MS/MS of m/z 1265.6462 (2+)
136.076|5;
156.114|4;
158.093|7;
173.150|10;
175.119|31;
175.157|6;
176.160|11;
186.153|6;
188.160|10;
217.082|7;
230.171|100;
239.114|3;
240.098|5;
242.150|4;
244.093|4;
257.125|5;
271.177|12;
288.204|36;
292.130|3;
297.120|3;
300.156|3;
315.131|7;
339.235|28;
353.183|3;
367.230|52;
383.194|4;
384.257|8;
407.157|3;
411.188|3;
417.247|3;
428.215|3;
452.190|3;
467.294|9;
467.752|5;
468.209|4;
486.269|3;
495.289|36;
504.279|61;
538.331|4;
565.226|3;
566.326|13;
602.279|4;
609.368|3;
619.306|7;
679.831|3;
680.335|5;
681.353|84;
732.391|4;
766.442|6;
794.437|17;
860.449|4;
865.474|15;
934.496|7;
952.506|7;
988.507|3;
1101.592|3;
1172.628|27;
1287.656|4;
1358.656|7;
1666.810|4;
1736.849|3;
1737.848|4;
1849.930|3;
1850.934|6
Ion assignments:
175.119  y1
288.204  y2
417.247  y3
504.279  y4
619.306  y5
732.391  y6
860.449  y7
988.507  y8
1101.592  y9
1172.628  y10
1287.656  y11
1736.849  y15
1849.930  y16
367.230  b1
495.289  b2
566.326  b3
681.353  b4
794.437  b5
865.474  b6
952.506  b7
1358.656  b10
679.831  b10(2+)
158.093  y1-NH3
271.177  y2-NH3
486.269  y4-H2O
602.279  y5-NH3
934.496  b7-H2O
339.235  a1
467.294  a2
538.331  a3
766.442  a5
217.082  int. SE
242.150  int. IQ
244.093  int. QD
257.125  int. QQ
292.130  int. YQ
300.156  int. ADI
315.131  int. QAD
407.157  int. YQD
428.215  int. QADI
136.076  imm. Y
230.171  tag ion
680.335  b10(2+) 13C
1737.848  y15 13C
1850.934  y16 13C
Best match: (+229.16)-HQADIASYQDAIQQLDSELR (confident)
Elemental formula: C105[13C]4H173N30[15N]O38
Precursor error: +4.6 ppm
Matched intensity: 87%
Taxon: Mus musculus
Stretches of unproven order: Y8-Q9

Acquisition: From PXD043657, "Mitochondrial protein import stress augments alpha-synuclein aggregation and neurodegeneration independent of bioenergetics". Sample: Mus musculus. Sample conditions: material: spinal cord, Triton X-100 insoluble fraction; extract: 0.5% Triton X-100 insoluble fraction. The enzyme used for digestion was trypsin. Mass spectrometer: Orbitrap Fusion Lumos.